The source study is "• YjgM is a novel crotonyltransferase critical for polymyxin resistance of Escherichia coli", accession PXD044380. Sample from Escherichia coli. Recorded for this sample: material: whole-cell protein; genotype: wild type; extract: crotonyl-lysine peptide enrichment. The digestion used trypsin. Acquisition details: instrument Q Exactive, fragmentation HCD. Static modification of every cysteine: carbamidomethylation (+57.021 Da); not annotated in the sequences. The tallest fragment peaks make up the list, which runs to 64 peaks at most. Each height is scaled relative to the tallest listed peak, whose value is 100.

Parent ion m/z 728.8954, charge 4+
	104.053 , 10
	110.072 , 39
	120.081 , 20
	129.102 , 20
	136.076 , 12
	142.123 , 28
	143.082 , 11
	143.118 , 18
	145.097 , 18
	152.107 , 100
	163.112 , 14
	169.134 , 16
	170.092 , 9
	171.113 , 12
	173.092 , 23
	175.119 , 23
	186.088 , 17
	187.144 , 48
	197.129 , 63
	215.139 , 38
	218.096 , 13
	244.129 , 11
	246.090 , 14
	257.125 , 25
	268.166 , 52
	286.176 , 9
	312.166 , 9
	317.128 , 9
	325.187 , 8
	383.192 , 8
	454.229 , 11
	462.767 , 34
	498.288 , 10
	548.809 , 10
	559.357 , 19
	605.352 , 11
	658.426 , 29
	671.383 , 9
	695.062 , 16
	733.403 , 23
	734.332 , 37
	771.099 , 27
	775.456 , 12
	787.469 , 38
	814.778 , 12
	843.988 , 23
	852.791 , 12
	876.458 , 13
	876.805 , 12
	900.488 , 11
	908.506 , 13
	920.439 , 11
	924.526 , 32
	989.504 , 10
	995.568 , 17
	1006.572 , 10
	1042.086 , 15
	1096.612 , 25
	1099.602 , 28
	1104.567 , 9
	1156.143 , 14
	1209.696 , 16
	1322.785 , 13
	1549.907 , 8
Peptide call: LTAANMLDAK[Crotonyl]EHGAVILTAHEVTGLIR
Assignment confidence: 99%
Other contenders: none
Modifications: crotonylation on K10
Formula: C128H214N36O39S
Error: -2.2 ppm
Cleavages seen: 20 of 26
From protein: Anaerobic glycerol-3-phosphate dehydrogenase subunit A (glpA, P0A9C1)
Protein's organism: Escherichia coli
Residues whose order the peaks leave open: L1-T2, G13-V15, T23-I26
Peaks accounted for: 197.129 b2-H2O, 268.166 b3-H2O, 187.144 a2, 110.072 imm. H, 787.469 y7, 215.139 b2, 462.767 y8++, 924.526 y8, 658.426 y6, 1099.602 y20++, 771.099 y21+++, 257.125 internal-AAN, 1096.612 y10, 843.988 y16++, 733.403 y20+++, 173.092 internal-TA, 175.119 y1, 559.357 y5, 145.097 internal-TA-CO, 143.118 internal-AV-CO, 995.568 y9, 186.088 internal-AN, 1209.696 y11, 695.062 y19+++, 1042.086 y19++, 246.090 internal-NM, 1156.143 y21++, 908.506 y17++, 1322.785 y12, 218.096 internal-NM-CO, 171.113 internal-AV, 775.456 y15++, 814.778 y22+++, 852.791 y23+++, 244.129 internal-TAA, 143.082 internal-AA, 605.352 y11++, 454.229 b5-NH3, 104.053 imm. M, 498.288 y9++, 1006.572 y18++, 548.809 y10++, 317.128 internal-ANM, 286.176 b3, 671.383 y18+++, 383.192 internal-DAK[Crotonyl], 1549.907 y15